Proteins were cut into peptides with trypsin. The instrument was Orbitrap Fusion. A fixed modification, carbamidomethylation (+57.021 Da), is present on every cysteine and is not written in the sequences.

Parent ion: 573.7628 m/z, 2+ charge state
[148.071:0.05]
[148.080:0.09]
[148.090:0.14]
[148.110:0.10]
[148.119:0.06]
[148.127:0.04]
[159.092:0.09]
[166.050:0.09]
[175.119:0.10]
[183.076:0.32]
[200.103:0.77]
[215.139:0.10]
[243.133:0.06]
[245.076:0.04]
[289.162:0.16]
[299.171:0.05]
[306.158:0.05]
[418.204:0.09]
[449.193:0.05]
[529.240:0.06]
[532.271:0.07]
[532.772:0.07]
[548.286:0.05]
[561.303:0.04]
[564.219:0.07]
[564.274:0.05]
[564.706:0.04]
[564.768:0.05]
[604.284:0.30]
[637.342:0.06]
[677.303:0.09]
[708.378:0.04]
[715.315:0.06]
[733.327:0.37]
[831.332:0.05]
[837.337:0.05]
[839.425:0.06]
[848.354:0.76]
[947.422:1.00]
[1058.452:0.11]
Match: AQVDEWENR
ID confidence: 0.99
PTMs: none | Molecular formula: C48H71N15O18 | Calculated monoisotopic mass: 1145.5102 Da | Intensity explained: 73% | Bonds covered: 7 of 8 | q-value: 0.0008
Identified fragments: 175.119: y1 +R; 289.162: y2 +N; 418.204: y3 +E; 604.284: y4 +W; 733.327: y5 +E; 848.354: y6 +D; 947.422: y7 +V; 200.103: b2 +AQ; 299.171: b3 +V; 715.315: y5-H2O; 831.332: y6-NH3; 1058.452: y8-NH3; 529.240: y8-H2O++; 183.076: b2-NH3; 245.076: internal DE; 159.092: immonium W